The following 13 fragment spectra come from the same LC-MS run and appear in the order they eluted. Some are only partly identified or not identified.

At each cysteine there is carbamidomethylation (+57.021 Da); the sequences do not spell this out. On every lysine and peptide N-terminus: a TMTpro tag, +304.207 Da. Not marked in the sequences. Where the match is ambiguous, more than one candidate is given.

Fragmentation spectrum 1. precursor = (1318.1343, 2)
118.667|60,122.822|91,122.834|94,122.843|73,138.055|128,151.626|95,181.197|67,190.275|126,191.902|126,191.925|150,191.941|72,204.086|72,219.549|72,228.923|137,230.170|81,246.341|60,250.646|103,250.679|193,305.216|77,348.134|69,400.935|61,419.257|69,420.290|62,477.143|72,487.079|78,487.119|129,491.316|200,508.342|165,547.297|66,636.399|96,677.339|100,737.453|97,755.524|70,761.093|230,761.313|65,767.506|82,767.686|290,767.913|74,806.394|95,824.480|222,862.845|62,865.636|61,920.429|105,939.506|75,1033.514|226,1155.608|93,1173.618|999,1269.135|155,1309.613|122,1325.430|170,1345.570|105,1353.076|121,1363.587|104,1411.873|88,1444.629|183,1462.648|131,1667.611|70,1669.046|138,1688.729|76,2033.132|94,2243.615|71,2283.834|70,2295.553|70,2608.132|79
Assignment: NEEENIY(ph)SVPHDSTQGK
Est. probability: 0.98
What each peak is: 1173.618: y8; 1033.514: b6; 824.480: y5; 491.316: y2-NH3; 1444.629: b9-H2O; 508.342: y2; 1269.135: precursor-H3PO4^2+; 1462.648: b9; 1309.613: precursor-NH3^2+; 1345.570: b8-H2O; 920.429: b5; 1363.587: b8; 677.339: b3; 737.453: y4; 636.399: y3; 806.394: b4; 1155.608: y8-H2O; 305.216: whole tag; 939.506: y6; 419.257: b1

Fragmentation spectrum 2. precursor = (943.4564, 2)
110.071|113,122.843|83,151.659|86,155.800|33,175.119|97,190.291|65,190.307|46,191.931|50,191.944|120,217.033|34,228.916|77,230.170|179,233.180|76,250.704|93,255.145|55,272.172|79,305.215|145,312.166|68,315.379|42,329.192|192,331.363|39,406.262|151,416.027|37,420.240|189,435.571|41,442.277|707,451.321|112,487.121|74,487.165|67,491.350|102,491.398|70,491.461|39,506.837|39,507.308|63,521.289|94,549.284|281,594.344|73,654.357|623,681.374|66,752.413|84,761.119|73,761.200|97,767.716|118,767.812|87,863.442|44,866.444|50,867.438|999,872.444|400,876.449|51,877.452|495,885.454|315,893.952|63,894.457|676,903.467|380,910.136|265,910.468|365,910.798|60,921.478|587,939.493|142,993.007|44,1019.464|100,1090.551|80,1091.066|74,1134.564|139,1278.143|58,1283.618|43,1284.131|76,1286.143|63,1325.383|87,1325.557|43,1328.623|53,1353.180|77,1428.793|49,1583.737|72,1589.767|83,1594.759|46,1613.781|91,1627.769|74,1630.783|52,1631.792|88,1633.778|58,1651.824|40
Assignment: TTSSADPTS(ph)PDLGPR
Est. probability: 0.80
Other possibilities: TTSSADPT(ph)SPDLGPR, probability 0.10
What each peak is for the first candidate: 867.438: b6; 442.277: y4; 894.457: precursor-H3PO4^2+; 654.357: y6; 921.478: y9-H3PO4; 329.192: y3; 406.262: b1; 305.215: whole tag; 1134.564: b9-H3PO4; 1019.464: y9; 175.119: y1; 752.413: b5; 272.172: y2; 594.344: b3; 312.166: y3-NH3; 681.374: b4; 507.308: b2; 255.145: y2-NH3

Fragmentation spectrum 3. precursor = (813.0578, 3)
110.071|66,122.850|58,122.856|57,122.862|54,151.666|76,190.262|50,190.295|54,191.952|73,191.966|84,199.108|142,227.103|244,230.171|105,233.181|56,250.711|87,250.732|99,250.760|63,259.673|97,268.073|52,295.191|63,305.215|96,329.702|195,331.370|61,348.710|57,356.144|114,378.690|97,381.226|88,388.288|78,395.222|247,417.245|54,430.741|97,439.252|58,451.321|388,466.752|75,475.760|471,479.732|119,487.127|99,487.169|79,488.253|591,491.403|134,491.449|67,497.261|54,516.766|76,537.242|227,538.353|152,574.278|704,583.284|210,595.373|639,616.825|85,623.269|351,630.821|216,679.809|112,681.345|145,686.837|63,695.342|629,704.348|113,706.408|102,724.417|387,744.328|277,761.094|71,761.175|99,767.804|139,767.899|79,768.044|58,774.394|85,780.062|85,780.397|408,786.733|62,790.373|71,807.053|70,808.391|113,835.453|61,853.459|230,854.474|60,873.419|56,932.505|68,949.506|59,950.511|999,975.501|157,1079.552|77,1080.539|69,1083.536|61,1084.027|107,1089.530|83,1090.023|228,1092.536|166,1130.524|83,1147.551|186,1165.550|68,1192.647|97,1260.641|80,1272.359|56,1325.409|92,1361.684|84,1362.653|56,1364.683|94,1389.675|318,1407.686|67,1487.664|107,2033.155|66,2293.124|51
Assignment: GRAS(ph)MADGDLEPEEGSK
Est. probability: 0.99
What each peak is: 950.511: y6; 574.278: b9-H3PO4^2+; 595.373: y3; 695.342: b11-H3PO4^2+; 488.253: b7-H3PO4^2+; 475.760: y6^2+; 780.397: precursor-H3PO4^3+; 451.321: y1; 724.417: y4; 623.269: b9^2+; 1389.675: b11-H3PO4; 744.328: b11^2+; 395.222: b5-H3PO4^2+; 227.103: internal EP; 853.459: y5; 537.242: b7^2+; 630.821: b10-H3PO4^2+; 329.702: b4-H3PO4^2+; 1147.551: b9-H3PO4; 975.501: b7-H3PO4; 538.353: y2; 199.108: internal EP-CO; 479.732: b6^2+; 356.144: internal EPE; 808.391: b13-H3PO4^2+; 679.809: b10^2+; 1487.664: b11; 706.408: y4-H2O; 378.690: b4^2+; 430.741: b6-H3PO4^2+; 259.673: b2^2+; 1192.647: y8; 305.215: whole tag; 1364.683: y10; 1260.641: b10-H3PO4; 1079.552: y7; 516.766: b8-H3PO4^2+; 466.752: y6-H2O^2+; 807.053: precursor-H2O^3+; 932.505: y6-H2O; 295.191: b3^2+; 835.453: y5-H2O

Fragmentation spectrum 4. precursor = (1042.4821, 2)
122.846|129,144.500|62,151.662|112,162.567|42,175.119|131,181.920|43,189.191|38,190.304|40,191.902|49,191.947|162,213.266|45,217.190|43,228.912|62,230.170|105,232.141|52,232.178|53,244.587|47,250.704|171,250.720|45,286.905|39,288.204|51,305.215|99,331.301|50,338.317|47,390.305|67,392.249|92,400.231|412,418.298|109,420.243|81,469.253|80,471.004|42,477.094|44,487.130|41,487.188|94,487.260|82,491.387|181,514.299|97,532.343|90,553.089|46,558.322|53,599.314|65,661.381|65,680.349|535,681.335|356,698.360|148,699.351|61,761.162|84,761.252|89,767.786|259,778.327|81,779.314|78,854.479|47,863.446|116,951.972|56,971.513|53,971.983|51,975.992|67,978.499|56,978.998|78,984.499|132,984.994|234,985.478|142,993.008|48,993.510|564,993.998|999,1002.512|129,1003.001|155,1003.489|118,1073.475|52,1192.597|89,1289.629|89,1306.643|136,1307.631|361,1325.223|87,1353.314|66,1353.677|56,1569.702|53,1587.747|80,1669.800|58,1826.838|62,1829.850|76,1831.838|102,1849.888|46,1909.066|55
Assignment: LNQSDSIEDPNS(ph)PAGR
Est. probability: 0.85
What each peak is: 680.349: y7-H3PO4; 400.231: y4; 1306.643: b9; 175.119: y1; 418.298: b1; 305.215: whole tag; 532.343: b2; 1289.629: b9-NH3; 778.327: y7; 469.253: y5-H3PO4; 390.305: a1; 232.141: y2

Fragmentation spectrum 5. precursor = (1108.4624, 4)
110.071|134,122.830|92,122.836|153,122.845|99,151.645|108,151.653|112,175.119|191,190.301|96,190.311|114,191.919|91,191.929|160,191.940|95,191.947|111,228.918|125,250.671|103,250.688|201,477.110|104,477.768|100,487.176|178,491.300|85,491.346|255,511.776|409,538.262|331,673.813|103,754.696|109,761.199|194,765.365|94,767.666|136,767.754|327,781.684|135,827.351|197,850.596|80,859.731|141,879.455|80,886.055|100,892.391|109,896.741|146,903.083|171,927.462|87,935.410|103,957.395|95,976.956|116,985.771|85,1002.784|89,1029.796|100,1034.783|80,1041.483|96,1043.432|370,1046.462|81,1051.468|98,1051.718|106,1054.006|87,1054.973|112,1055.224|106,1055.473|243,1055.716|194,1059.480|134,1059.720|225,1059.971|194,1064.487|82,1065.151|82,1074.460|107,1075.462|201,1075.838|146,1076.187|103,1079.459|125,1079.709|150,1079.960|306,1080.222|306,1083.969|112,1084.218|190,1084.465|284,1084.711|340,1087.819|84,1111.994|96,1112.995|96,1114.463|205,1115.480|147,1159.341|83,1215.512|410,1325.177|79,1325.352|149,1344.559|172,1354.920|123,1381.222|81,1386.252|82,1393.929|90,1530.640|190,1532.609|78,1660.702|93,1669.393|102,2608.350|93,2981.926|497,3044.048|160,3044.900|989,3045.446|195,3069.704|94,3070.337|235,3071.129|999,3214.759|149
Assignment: SGPGGHRS(ph)PELSYQNS(ph)SDHANEEWETASESSDFSER
Est. probability: 0.45
Other possibilities: SGPGGHRS(ph)PELSYQNSS(ph)DHANEEWETASESSDFSER, probability 0.20; SGPGGHRS(ph)PELS(ph)YQNSSDHANEEWETASESSDFSER, probability 0.10; SGPGGHRS(ph)PELSY(ph)QNSSDHANEEWETASESSDFSER, probability 0.05
What each peak is for the first candidate: 1215.512: y11; 511.776: b8-H3PO4^2+; 1043.432: y9; 1084.711: precursor-H3PO4^4+ M+3; 538.262: y4; 1084.465: precursor-H3PO4^4+ M+2; 1114.463: y10; 827.351: y7; 175.119: y1; 1530.640: y13; 1084.218: precursor-H3PO4^4+ M+1; 1344.559: y12; 110.071: immonium H; 1083.969: precursor-H3PO4^4+; 673.813: b10^2+; 1111.994: b18-H3PO4^2+; 765.365: b12-NH3^2+; 927.462: b15-H3PO4^2+

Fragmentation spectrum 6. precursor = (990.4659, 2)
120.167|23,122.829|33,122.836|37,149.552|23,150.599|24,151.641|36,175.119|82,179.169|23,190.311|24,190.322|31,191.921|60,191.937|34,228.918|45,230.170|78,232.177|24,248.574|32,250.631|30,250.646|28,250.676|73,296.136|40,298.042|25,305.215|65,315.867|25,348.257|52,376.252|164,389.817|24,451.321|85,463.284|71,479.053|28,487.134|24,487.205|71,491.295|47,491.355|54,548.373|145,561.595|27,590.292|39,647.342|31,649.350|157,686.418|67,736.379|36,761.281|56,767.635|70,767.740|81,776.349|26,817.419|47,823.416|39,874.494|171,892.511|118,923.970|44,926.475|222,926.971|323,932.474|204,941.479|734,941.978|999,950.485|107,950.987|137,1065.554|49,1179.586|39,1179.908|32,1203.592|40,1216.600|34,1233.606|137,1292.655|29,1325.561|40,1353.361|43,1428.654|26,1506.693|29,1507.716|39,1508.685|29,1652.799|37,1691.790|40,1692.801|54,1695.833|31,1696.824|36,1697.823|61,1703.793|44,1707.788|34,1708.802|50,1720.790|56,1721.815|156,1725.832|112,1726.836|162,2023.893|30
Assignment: ASADSSLENLS(ph)TASSR
Est. probability: 0.30
Other possibilities: ASADSSLENLSTASS(ph)R, probability 0.25; ASADSSLENLSTAS(ph)SR, probability 0.25; ASADSSLENLST(ph)ASSR, probability 0.15
What each peak is for the first candidate: 941.978: precursor-H3PO4^2+ M+1; 941.479: precursor-H3PO4^2+; 376.252: b1; 649.350: b4; 1233.606: y12-H3PO4; 175.119: y1; 463.284: b2; 305.215: whole tag; 348.257: a1; 817.419: y8-H3PO4; 823.416: b6; 590.292: y6-H3PO4; 1179.586: b9; 736.379: b5; 1292.655: b10; 1506.693: y15-H3PO4

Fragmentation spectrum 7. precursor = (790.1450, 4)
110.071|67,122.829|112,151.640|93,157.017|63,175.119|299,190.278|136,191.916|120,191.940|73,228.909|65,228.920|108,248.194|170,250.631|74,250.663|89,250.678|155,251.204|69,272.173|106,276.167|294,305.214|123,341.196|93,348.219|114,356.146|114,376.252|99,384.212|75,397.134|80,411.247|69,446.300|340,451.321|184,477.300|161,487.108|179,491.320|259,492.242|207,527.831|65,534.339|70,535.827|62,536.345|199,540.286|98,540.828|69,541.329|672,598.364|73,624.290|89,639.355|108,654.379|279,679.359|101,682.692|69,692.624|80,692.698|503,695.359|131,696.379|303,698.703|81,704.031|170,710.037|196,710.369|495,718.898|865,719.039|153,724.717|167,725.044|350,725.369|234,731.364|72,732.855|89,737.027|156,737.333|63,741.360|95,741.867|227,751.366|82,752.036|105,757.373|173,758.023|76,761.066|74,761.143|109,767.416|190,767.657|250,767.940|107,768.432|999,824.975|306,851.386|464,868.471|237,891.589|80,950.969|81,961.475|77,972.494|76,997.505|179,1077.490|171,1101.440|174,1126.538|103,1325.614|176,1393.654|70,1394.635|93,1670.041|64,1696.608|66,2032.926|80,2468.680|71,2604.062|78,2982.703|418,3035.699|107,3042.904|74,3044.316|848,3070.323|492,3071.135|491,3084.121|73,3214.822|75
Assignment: KSEQPEEVLSS(ph)EEETAGVEHVR
Est. probability: 0.50
Other possibilities: KSEQPEEVLS(ph)SEEETAGVEHVR, probability 0.45
What each peak is for the first candidate: 768.432: b8^2+; 718.898: b7^2+; 541.329: b4^2+; 824.975: b9^2+; 696.379: y6; 175.119: y1; 654.379: b6^2+; 868.471: y8; 767.416: y7; 997.505: y9; 477.300: b3^2+; 305.214: whole tag; 356.146: internal PEE; 639.355: y5; 679.359: y6-NH3; 540.286: y4; 384.212: y7^2+; 411.247: y3; 110.071: immonium H

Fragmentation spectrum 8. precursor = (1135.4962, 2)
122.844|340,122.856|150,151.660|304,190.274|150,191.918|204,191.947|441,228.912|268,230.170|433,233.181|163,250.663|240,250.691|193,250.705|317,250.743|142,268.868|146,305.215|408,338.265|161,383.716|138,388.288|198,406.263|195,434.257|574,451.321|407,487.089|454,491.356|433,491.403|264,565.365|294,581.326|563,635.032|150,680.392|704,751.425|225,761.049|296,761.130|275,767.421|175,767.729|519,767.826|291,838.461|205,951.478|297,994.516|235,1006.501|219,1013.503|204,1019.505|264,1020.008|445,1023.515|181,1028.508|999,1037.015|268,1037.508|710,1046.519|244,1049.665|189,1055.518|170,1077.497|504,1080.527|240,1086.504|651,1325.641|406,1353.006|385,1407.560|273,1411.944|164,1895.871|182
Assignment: EFVSS(ph)DESS(ph)SGENK
Est. probability: 0.50
Other possibilities: EFVSS(ph)DES(ph)SSGENK, probability 0.35
What each peak is for the first candidate: 680.392: b3; 1086.504: precursor-H3PO4^2+; 434.257: b1; 581.326: b2; 305.215: whole tag; 451.321: y1; 951.478: b6-H3PO4; 565.365: y2; 1080.527: b7-H3PO4; 994.516: y7-H3PO4; 751.425: y4; 838.461: y5; 406.263: a1; 767.421: b4

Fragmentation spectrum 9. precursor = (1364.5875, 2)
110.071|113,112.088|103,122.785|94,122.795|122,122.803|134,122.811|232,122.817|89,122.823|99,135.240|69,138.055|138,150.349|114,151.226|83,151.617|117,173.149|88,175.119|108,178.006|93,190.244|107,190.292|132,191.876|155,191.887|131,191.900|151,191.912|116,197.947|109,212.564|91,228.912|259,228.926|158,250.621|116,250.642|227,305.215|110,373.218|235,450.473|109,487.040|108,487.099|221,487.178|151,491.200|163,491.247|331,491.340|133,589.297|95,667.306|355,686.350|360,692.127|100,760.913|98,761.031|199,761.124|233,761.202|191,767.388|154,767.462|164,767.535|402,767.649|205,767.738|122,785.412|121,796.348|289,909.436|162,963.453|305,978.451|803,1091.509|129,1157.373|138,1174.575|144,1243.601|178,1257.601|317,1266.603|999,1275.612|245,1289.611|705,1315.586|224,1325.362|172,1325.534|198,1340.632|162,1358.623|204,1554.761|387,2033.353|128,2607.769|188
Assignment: SCDELS(ph)PVS(ph)PTQGGYPSEPTR
Est. probability: 0.98
What each peak is: 978.451: b6-H3PO4; 1289.611: y12; 1554.761: y15-H3PO4; 686.350: y6; 667.306: b3; 963.453: y9; 796.348: b4; 373.218: y3; 1315.586: precursor-H3PO4^2+; 1358.623: y13-H3PO4; 909.436: b5; 1174.575: b8-H3PO4; 1091.509: y10; 305.215: whole tag; 175.119: y1; 112.088: immonium R-NH3; 589.297: y5

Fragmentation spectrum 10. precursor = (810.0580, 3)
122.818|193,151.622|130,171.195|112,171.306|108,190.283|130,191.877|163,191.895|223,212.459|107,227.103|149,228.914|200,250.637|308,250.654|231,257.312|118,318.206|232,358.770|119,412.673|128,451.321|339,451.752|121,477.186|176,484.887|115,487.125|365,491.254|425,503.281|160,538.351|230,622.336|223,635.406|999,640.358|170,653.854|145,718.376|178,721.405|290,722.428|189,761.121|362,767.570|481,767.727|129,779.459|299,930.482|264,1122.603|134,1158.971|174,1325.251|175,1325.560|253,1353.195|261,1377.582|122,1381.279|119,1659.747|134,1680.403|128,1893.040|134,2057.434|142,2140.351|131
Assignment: TESVTS(ph)GPLS(ph)PEGSPSK
Est. probability: 0.50
Other possibilities: TESVT(ph)SGPLS(ph)PEGSPSK, probability 0.30; TESVT(ph)S(ph)GPLSPEGSPSK, probability 0.20
What each peak is for the first candidate: 635.406: y3; 451.321: y1; 779.459: y5; 721.405: b4; 318.206: y3^2+; 538.351: y2; 622.336: b3; 503.281: y7^2+

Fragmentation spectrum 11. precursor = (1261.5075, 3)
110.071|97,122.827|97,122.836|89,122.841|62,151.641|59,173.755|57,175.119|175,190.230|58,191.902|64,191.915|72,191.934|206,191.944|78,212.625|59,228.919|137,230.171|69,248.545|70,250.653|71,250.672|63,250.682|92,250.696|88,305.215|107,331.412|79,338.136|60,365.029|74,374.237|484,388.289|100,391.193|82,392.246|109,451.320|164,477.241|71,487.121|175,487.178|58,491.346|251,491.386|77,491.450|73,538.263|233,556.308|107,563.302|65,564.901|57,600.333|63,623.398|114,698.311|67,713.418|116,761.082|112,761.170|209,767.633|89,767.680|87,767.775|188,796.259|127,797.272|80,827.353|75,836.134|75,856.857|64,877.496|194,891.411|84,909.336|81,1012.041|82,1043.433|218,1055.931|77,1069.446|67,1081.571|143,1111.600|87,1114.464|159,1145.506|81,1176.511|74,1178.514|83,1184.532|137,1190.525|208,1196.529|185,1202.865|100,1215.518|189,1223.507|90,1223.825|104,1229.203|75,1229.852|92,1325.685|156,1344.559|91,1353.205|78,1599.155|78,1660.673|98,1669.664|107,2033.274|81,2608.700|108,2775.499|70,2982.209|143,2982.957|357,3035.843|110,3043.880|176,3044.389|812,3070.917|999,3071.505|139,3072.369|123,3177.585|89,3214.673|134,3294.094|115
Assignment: S(ph)PELS(ph)YQNSSDHANEEWETASESSDFSER
Est. probability: 0.40
Other possibilities: S(ph)PELSY(ph)QNSSDHANEEWETASESSDFSER, probability 0.35; S(ph)PELSYQNS(ph)SDHANEEWETASESSDFSER, probability 0.05; S(ph)PELSYQNSS(ph)DHANEEWETASESSDFSER, probability 0.05
What each peak is for the first candidate: 538.263: y4; 1043.433: y9; 1215.518: y11; 175.119: y1; 1114.464: y10; 713.418: b4-H3PO4; 305.215: whole tag; 110.071: immonium H; 1344.559: y12; 391.193: y3; 1055.931: y18^2+; 827.353: y7; 698.311: b3; 600.333: b3-H3PO4

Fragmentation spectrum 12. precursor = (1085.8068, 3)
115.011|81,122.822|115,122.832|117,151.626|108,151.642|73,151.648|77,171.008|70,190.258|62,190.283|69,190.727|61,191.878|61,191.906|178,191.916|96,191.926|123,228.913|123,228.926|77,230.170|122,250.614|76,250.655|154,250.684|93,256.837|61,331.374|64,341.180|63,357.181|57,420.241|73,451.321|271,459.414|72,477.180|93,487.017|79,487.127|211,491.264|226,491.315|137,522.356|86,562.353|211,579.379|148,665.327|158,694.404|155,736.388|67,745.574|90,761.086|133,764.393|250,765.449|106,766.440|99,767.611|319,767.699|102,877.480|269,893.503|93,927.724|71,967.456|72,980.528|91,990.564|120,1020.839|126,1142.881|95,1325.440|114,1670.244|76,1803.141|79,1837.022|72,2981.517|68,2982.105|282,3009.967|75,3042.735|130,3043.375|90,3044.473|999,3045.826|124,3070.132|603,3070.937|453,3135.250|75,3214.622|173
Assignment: DNMVLIDS(ph)DDES(ph)DSGM(ox)ASQADQK
Est. probability: 0.40
Other possibilities: DNMVLIDS(ph)DDESDS(ph)GM(ox)ASQADQK, probability 0.35; DNMVLIDSDDES(ph)DS(ph)GM(ox)ASQADQK, probability 0.10
What each peak is for the first candidate: 451.321: y1; 877.480: b5; 764.393: b4; 562.353: y2-NH3; 665.327: b3; 694.404: y3; 579.379: y2; 990.564: b6; 765.449: y4; 893.503: y5; 980.528: y6; 420.241: b1

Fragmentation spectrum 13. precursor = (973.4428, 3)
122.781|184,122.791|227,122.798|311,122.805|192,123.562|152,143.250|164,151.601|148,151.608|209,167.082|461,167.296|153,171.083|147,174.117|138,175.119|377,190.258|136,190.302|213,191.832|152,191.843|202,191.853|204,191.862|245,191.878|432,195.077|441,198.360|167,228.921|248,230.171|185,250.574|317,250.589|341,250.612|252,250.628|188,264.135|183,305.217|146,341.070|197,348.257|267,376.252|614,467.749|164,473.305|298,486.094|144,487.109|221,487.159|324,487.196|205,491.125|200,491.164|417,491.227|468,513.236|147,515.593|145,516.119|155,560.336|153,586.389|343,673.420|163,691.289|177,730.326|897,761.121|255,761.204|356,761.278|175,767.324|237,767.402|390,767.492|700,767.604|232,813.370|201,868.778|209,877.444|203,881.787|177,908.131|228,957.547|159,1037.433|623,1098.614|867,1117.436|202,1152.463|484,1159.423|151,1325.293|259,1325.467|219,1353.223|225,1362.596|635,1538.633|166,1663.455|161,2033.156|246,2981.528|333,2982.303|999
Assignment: APISLS(ph)QDPS(ph)PPLNGSTTSCGPDR
Est. probability: 0.85
What each peak is: 1098.614: b8-H3PO4; 1037.433: y10; 376.252: b1; 175.119: y1; 586.389: b3; 473.305: b2; 348.257: a1; 691.289: y6; 673.420: b4; 305.217: whole tag

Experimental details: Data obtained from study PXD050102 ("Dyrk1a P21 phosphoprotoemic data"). The analysed material came from Mus musculus. The study characterises knock-in mice carrying a human autism-linked Dyrk1a frameshift mutation (I48K) and tests whether early chronic lithium treatment rescues their phenotypes. Whole-brain phospho-proteomes were compared between wild-type and mutant mice, vehicle- or lithium-treated, at postnatal day 21. Only two fraction runs are deposited, so each run likely holds several conditions. The protease used was trypsin. Fragmentation by HCD; spectra measured on Orbitrap Fusion.